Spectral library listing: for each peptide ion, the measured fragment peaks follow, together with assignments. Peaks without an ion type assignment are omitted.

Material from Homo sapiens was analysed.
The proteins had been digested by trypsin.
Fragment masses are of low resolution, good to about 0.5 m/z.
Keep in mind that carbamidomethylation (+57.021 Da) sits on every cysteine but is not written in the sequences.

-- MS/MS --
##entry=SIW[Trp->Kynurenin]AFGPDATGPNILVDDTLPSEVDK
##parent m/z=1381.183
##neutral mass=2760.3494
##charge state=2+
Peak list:
(674.42,100%) (y6)
(675.45,20%) (y6 13C)
(787.38,11%) (y7)
(788.56,4%) (y7 13C)
(888.52,12%) (y8)
(949.45,4%) (b9)
(1003.49,14%) (y9)
(1032.42,10%) (b10-18)
(1048.56,8%) (y20^2+)
(1050.52,12%) (b10)
(1077.23,33%) (y21^2+)
(1089.55,5%) (b11-18)
(1107.46,7%) (b11)
(1118.54,34%) (y10)
(1119.62,13%) (y10 13C)
(1186.11,9%) (y23^2+)
(1217.63,13%) (y11)
(1218.66,6%) (y11 13C)
(1281.18,10%) (y24^2+)
(1330.70,25%) (y12)
(1331.68,14%) (y12 13C)
(1443.77,6%) (y13)
(1444.96,5%) (y13 13C)
(1526.78,5%) (b15-18)
(1544.83,4%) (b15)
(1626.75,6%) (b16-17)
(1627.63,3%) (b16-17 13C)
(1643.81,12%) (b16)
(1644.95,4%) (b16 13C)
(1654.81,21%) (y15)
(1655.88,19%) (y15 13C)
(1711.84,60%) (y16)
(1712.89,36%) (y16 13C)
(1758.81,5%) (b17)
(1812.96,17%) (y17)
(1813.84,17%) (y17 13C)
(1873.83,3%) (b18)
(1883.81,14%) (y18)
(1884.76,11%) (y18 13C)
(1956.87,3%) (b19-18)
(1957.80,5%) (b19-17)
Reliability: 0.90